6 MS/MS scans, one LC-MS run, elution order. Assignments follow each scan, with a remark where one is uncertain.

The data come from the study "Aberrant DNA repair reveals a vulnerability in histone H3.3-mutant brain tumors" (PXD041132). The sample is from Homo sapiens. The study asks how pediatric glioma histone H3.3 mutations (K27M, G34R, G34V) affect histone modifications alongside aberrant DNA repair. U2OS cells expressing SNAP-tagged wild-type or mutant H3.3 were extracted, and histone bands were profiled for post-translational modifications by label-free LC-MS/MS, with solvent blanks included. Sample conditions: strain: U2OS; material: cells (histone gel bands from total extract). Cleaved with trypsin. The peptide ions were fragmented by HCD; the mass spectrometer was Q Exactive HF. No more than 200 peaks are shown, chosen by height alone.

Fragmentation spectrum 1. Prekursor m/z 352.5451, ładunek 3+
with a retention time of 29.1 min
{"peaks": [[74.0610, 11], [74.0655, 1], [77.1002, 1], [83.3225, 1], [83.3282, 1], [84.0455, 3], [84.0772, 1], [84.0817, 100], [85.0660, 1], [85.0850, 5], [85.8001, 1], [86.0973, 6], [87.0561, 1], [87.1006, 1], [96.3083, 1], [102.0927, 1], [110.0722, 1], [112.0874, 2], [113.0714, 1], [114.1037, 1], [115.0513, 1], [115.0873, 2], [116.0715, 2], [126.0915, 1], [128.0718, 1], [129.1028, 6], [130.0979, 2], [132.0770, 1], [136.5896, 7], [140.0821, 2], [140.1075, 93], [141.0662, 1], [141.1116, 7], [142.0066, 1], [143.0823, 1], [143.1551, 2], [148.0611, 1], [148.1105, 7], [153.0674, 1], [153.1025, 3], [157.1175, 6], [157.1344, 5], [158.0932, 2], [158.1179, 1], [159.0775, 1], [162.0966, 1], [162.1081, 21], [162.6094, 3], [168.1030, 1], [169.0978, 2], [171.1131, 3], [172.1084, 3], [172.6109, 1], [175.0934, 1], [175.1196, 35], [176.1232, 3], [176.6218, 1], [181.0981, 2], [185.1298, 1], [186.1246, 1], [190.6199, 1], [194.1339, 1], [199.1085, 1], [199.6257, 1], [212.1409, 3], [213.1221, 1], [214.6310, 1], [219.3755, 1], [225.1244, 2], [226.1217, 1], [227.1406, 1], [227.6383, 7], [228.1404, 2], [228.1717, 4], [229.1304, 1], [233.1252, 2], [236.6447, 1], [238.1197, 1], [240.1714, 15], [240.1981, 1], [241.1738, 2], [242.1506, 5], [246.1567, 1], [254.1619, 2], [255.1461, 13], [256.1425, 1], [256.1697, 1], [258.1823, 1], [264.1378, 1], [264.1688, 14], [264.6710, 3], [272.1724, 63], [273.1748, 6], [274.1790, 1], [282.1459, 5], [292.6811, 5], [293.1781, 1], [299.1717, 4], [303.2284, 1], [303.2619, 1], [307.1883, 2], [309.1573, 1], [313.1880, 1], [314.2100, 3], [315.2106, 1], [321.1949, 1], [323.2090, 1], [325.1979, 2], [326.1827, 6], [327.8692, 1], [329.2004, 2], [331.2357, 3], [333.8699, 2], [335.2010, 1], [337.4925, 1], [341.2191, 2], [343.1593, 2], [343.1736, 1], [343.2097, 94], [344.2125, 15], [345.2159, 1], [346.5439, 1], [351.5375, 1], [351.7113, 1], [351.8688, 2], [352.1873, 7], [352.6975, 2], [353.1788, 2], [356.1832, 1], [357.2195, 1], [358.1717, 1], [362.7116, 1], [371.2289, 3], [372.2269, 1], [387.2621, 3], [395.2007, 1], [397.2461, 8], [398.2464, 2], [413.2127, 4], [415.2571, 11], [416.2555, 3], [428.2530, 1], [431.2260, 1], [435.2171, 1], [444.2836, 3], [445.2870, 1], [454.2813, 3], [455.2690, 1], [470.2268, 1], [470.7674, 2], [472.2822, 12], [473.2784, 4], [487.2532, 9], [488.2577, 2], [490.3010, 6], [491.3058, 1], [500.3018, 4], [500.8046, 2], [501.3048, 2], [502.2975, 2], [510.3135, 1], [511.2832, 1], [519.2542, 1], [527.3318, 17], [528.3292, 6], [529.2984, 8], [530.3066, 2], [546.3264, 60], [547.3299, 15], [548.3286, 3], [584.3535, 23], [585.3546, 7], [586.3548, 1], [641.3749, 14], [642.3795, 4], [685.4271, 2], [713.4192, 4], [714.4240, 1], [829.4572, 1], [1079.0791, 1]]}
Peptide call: KK(prop)DTLAPAR, toss-up, 60%; or K(prop)KDTLAPAR, long shot, 30%
Same sequence; the site is what is uncertain.
Marked peaks under the best match: {"175.1196": "y1 +R", "246.1567": "y2 +A", "343.2097": "y3 +P", "172.1084": "y3++", "527.3318": "y5 +LA", "264.1688": "y5++", "157.1175": "b2++ +KK(prop)", "428.2530": "b3 +D", "214.6310": "b3++", "529.2984": "b4 +T", "713.4192": "b6 +LA", "158.0932": "y1-NH3", "229.1304": "y2-NH3", "325.1979": "y3-H2O", "326.1827": "y3-NH3", "148.1105": "b2-H2O++", "511.2832": "b4-H2O", "501.3048": "a4", "685.4271": "a6", "346.5439": "p-H2O+++", "74.0610": "Imm-T", "84.0817": "Imm-K-NH3", "86.0973": "Imm-L/I", "112.0874": "Imm-R-NH3", "85.0850": "Imm-K-NH3 13C", "87.1006": "Imm-L/I 13C", "172.6109": "y3++ 13C", "176.1232": "y1 13C", "264.6710": "y5++ 13C", "344.2125": "y3 13C", "345.2159": "y3 13C2", "530.3066": "b4 13C", "714.4240": "b6 13C"}

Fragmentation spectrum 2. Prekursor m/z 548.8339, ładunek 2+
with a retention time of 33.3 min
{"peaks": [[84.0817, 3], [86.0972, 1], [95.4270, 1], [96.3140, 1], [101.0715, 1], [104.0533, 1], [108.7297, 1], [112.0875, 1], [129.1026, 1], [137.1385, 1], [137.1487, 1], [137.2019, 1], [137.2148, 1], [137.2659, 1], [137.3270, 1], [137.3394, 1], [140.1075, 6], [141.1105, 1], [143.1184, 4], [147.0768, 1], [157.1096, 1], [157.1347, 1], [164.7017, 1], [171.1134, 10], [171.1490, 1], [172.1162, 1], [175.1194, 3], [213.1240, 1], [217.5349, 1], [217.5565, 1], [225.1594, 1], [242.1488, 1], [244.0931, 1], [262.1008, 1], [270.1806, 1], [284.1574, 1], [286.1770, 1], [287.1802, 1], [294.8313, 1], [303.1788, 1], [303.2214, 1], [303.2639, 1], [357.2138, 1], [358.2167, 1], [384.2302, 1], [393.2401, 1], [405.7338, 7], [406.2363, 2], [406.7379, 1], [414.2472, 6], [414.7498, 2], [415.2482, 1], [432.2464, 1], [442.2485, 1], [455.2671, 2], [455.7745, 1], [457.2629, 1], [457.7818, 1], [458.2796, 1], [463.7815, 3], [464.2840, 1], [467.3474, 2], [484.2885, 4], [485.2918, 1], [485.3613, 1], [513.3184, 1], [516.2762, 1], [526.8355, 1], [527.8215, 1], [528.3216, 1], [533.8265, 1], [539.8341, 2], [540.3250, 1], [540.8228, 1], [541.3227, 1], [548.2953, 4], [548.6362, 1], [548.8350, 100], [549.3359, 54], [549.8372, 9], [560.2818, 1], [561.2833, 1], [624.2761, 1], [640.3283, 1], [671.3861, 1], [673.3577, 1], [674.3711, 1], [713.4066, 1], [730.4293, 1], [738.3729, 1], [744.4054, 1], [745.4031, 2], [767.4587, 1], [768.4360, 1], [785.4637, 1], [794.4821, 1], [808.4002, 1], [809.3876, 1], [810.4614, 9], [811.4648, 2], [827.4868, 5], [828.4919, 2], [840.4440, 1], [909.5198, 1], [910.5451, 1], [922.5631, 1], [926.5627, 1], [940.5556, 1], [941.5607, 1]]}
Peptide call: AVVPSK(prop)RQR, very likely, 85%
Marked peaks: {"175.1194": "y1 +R", "303.1788": "y2 +Q", "730.4293": "y5 +SK(prop)R", "827.4868": "y6 +P", "414.2472": "y6++", "926.5627": "y7 +V", "463.7815": "y7++", "513.3184": "y8++ +V", "171.1134": "b2 +AV", "270.1806": "b3 +V", "794.4821": "b7", "922.5631": "b8 +Q", "157.1096": "y1-H2O", "442.2485": "y3-NH3", "713.4066": "y5-NH3", "357.2138": "y5-NH3++", "810.4614": "y6-NH3", "405.7338": "y6-NH3++", "909.5198": "y7-NH3", "455.2671": "y7-NH3++", "143.1184": "a2", "539.8341": "p-H2O++", "540.3250": "p-NH3++", "548.8350": "p++", "101.0715": "Imm-Q", "112.0875": "Imm-R-NH3", "172.1162": "b2 13C", "406.2363": "y6-NH3++ 13C", "406.7379": "y6-NH3++ 13C2", "414.7498": "y6++ 13C", "415.2482": "y6++ 13C2", "464.2840": "y7++ 13C", "540.8228": "p-NH3++ 13C", "541.3227": "p-NH3++ 13C2", "549.3359": "p++ 13C", "549.8372": "p++ 13C2", "811.4648": "y6-NH3 13C", "828.4919": "y6 13C"}

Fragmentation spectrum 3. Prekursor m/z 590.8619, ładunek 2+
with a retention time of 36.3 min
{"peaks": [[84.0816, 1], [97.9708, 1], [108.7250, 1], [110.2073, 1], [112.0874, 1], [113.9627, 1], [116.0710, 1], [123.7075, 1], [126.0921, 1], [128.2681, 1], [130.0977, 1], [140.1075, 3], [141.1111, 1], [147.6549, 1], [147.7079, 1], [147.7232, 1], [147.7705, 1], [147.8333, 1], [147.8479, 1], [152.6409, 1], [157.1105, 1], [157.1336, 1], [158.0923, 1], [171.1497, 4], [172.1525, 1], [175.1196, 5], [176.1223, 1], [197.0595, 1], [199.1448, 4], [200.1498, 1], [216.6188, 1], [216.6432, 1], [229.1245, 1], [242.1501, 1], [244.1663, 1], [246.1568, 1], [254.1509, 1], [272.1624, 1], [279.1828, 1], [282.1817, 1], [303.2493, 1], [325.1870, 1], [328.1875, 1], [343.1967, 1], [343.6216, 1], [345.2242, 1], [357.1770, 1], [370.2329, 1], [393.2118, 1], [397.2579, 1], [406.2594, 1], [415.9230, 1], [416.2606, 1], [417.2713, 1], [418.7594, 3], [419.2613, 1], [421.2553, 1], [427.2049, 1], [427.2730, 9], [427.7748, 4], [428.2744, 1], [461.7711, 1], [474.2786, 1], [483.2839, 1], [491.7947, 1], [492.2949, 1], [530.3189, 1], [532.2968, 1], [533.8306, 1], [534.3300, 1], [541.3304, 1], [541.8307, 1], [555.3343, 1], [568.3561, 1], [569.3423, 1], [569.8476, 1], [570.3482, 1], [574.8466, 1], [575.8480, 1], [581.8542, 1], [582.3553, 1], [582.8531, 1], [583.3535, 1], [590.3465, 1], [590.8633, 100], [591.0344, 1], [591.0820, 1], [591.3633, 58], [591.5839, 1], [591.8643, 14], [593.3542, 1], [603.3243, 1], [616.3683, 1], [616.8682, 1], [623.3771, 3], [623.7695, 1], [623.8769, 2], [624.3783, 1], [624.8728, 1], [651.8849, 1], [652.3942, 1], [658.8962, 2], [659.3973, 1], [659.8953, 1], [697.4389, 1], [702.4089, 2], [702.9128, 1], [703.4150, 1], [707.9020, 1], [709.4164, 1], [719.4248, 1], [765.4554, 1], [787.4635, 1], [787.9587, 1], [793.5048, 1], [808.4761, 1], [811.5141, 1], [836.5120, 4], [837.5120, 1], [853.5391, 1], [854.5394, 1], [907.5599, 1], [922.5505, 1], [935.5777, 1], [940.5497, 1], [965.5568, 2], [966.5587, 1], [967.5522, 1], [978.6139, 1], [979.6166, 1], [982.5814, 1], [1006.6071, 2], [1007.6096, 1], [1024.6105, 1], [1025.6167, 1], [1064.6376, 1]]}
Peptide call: VVEPK(prop)RAVAR, very likely, 85%
Marked peaks: {"175.1196": "y1 +R", "246.1568": "y2 +A", "345.2242": "y3 +V", "416.2606": "y4 +A", "853.5391": "y7 +PK(prop)R", "427.2730": "y7++", "982.5814": "y8 +E", "491.7947": "y8++", "541.3304": "y9++ +V", "199.1448": "b2 +VV", "328.1875": "b3 +E", "935.5777": "b8", "1006.6071": "b9 +A", "157.1105": "y1-H2O", "158.0923": "y1-NH3", "555.3343": "y5-NH3", "370.2329": "y6-NH3++", "965.5568": "y8-NH3", "483.2839": "y8-NH3++", "171.1497": "a2", "978.6139": "a9", "581.8542": "p-H2O++", "582.3553": "p-NH3++", "590.8633": "p++", "242.1501": "int. AVA", "282.1817": "int. PK(prop)", "112.0874": "Imm-R-NH3", "172.1525": "a2 13C", "176.1223": "y1 13C", "200.1498": "b2 13C", "427.7748": "y7++ 13C", "428.2744": "y7++ 13C2", "492.2949": "y8++ 13C", "541.8307": "y9++ 13C", "582.8531": "p-NH3++ 13C", "583.3535": "p-NH3++ 13C2", "591.3633": "p++ 13C", "591.8643": "p++ 13C2", "854.5394": "y7 13C", "966.5587": "y8-NH3 13C", "979.6166": "a9 13C", "1007.6096": "b9 13C"}

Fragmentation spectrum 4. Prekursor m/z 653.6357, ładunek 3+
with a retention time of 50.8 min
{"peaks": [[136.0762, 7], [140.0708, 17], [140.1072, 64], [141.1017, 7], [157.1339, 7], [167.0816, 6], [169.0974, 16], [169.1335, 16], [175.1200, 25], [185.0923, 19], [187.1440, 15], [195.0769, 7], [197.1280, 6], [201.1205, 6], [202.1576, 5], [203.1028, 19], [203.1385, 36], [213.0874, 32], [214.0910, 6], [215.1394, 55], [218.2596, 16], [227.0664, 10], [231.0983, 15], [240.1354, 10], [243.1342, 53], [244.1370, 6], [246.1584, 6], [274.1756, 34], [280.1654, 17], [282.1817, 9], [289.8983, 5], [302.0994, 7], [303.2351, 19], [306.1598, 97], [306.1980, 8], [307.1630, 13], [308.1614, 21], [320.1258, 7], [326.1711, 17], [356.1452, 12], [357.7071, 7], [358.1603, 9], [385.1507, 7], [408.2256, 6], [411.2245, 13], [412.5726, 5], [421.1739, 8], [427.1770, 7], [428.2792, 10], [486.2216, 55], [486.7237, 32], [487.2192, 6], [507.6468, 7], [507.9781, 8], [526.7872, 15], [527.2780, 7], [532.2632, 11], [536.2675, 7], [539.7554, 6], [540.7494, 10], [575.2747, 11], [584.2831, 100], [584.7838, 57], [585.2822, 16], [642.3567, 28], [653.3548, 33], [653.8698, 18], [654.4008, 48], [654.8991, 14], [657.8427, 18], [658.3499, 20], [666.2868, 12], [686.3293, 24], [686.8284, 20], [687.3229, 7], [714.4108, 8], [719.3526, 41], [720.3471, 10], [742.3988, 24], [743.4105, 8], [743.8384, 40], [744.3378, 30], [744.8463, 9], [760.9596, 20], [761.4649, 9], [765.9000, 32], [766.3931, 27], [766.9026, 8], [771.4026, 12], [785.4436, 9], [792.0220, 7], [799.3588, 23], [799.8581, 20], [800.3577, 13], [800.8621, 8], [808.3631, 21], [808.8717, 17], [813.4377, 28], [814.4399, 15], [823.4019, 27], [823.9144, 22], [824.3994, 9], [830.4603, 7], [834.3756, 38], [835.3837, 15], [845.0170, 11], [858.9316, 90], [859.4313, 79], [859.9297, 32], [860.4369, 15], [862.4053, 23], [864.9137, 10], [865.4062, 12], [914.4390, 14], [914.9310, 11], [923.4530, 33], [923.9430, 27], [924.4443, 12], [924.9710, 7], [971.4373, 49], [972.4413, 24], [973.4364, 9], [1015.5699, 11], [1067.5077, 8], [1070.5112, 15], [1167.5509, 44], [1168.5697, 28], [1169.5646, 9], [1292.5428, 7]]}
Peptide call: ETLEDGFPVHDGK(prop)GDMR, likely, 80%
Marked peaks: {"175.1200": "y1 +R", "306.1598": "y2 +M", "719.3526": "y6", "834.3756": "y7 +D", "971.4373": "y8 +H", "486.2216": "y8++", "1070.5112": "y9 +V", "1167.5509": "y10 +P", "584.2831": "y10++", "686.3293": "y12++ +GF", "743.8384": "y13++ +D", "808.3631": "y14++ +E", "864.9137": "y15++ +L", "231.0983": "b2 +ET", "575.2747": "y10-H2O++", "799.3588": "y14-H2O++", "213.0874": "b2-H2O", "326.1711": "b3-H2O", "203.1028": "a2", "302.0994": "int. EDG", "320.1258": "int. DGF", "358.1603": "int. LED", "214.0910": "b2-H2O 13C", "307.1630": "y2 13C", "486.7237": "y8++ 13C", "584.7838": "y10++ 13C", "585.2822": "y10++ 13C2", "686.8284": "y12++ 13C", "744.3378": "y13++ 13C", "744.8463": "y13++ 13C2", "799.8581": "y14-H2O++ 13C", "800.3577": "y14-H2O++ 13C2", "800.8621": "y14-H2O++ 13C3", "808.8717": "y14++ 13C", "835.3837": "y7 13C", "972.4413": "y8 13C", "973.4364": "y8 13C2"}

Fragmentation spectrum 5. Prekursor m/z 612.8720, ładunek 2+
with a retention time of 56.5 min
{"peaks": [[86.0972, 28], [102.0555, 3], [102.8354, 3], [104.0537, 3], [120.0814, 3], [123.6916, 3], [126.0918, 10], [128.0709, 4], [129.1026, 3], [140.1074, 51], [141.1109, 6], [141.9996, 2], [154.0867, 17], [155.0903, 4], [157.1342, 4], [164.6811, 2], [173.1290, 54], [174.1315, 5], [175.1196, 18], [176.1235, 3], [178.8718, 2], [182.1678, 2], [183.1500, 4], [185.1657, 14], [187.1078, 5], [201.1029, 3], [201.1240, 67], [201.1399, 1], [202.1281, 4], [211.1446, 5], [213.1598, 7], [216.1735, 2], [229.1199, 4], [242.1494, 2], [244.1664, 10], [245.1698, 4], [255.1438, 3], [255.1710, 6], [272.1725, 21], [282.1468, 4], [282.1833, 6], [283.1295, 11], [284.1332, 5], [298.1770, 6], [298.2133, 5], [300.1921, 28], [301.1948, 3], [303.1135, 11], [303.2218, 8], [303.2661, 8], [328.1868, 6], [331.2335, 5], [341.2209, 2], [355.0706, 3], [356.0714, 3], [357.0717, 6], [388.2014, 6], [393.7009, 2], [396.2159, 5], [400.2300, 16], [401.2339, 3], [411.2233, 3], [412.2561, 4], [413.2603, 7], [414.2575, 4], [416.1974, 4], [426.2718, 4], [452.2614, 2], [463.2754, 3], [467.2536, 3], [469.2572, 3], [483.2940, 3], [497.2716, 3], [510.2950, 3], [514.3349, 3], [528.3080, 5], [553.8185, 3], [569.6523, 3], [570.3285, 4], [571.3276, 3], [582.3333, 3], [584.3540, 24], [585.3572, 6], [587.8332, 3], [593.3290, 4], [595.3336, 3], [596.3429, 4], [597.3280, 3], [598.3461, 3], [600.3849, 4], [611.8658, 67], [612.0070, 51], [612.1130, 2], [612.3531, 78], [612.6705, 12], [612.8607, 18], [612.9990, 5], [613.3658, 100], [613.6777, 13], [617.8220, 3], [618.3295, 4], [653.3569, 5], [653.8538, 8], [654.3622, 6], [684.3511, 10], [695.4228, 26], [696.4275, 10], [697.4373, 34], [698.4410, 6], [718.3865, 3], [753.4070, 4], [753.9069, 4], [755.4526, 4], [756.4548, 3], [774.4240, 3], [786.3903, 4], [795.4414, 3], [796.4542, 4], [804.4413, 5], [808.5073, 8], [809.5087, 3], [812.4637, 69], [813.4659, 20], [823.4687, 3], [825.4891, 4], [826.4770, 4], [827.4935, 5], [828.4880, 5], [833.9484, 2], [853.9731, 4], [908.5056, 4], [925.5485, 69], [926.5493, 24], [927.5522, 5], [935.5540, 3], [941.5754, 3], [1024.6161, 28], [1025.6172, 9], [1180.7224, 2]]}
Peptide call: SLVLDLK(prop)QPR, very likely, 90%
Marked peaks: {"175.1196": "y1 +R", "272.1725": "y2 +P", "400.2300": "y3 +Q", "584.3540": "y4 +K(prop)", "697.4373": "y5 +L", "812.4637": "y6 +D", "925.5485": "y7 +L", "463.2754": "y7++", "1024.6161": "y8 +V", "201.1240": "b2 +SL", "300.1921": "b3 +V", "528.3080": "b5 +LD", "413.2603": "b7++ +LK(prop)", "255.1438": "y2-NH3", "795.4414": "y6-NH3", "282.1833": "b3-H2O", "510.2950": "b5-H2O", "935.5540": "b8-H2O", "173.1290": "a2", "185.1657": "int. LV-CO", "213.1598": "int. LV", "229.1199": "int. LD", "298.2133": "int. LK(prop)", "328.1868": "int. VLD", "426.2718": "int. LK(prop)Q", "86.0972": "Imm-L/I", "174.1315": "a2 13C", "176.1235": "y1 13C", "202.1281": "b2 13C", "301.1948": "b3 13C", "401.2339": "y3 13C", "585.3572": "y4 13C", "698.4410": "y5 13C", "813.4659": "y6 13C", "926.5493": "y7 13C", "927.5522": "y7 13C2", "1025.6172": "y8 13C"}

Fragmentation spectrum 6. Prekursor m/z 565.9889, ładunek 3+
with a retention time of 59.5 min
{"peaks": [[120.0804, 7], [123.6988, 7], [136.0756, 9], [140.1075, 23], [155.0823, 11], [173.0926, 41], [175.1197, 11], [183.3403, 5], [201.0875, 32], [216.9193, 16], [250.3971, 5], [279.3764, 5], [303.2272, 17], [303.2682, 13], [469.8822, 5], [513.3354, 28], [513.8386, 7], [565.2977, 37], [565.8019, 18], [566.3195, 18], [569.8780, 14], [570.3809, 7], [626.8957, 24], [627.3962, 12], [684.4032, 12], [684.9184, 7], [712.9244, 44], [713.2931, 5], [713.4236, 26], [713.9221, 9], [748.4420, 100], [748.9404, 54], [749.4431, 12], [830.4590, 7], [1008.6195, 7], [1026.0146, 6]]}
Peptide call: AEAGDNLGALVRGLK(prop)R, long shot, 35%
Marked peaks: {"175.1197": "y1 +R", "513.3354": "y9++", "569.8780": "y10++ +L", "626.8957": "y11++ +N", "712.9244": "y13++ +GD", "748.4420": "y14++ +A", "201.0875": "b2 +AE", "173.0926": "a2", "513.8386": "y9++ 13C", "570.3809": "y10++ 13C", "627.3962": "y11++ 13C", "713.4236": "y13++ 13C", "713.9221": "y13++ 13C2", "748.9404": "y14++ 13C", "749.4431": "y14++ 13C2"}